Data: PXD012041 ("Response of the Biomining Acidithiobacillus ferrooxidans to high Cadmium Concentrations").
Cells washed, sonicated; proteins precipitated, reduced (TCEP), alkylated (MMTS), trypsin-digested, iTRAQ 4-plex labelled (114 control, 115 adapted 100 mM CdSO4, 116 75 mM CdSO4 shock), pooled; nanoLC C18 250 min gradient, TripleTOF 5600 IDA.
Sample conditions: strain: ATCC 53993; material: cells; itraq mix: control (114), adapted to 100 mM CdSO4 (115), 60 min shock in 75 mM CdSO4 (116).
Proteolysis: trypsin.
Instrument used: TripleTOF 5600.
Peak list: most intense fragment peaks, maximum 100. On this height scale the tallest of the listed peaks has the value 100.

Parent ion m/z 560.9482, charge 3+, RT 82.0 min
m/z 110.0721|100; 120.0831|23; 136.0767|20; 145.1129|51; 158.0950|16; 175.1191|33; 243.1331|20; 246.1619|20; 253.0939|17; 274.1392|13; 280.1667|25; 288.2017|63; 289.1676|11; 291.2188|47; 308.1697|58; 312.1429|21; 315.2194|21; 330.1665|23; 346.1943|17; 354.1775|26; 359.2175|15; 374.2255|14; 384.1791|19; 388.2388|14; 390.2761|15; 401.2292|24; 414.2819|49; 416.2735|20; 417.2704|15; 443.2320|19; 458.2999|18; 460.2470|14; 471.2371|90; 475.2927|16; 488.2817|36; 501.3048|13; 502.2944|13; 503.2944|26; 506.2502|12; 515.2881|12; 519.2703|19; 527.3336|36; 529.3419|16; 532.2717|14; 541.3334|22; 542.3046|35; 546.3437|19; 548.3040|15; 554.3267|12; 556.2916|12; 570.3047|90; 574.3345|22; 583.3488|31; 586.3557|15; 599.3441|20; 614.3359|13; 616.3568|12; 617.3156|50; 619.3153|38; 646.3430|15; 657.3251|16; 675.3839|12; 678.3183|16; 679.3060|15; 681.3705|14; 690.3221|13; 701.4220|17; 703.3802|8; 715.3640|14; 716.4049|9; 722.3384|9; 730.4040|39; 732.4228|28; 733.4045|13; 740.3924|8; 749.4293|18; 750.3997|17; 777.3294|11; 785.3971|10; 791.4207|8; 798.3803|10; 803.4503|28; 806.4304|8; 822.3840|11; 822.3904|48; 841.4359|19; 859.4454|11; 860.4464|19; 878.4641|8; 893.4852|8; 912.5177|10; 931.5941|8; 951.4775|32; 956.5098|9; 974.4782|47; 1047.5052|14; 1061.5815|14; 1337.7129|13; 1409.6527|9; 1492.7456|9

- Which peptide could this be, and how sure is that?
  (itraq4)-YYVHDELEAELR
Probability: 0.99
Other contenders: none found

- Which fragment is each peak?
  - 110.0721: H immonium
- 570.3047: b3
- 471.2371: b2
- 288.2017: y2
- 308.1697: b1
- 617.3156: y5
- 822.3904: b5
- 974.4782: y8
- 730.4040: y6
- 488.2817: y4
- 542.3046: a3
- 175.1191: y1
- 136.0767: Y immonium
- 841.4359: y7-H2O
- 158.0950: y1-NH3
- 859.4454: y7

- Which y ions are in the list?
  y1, y2, y4, y5, y6, y7 and y8.

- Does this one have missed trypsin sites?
  There are none.

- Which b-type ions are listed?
  b1, b2, b3 and b5.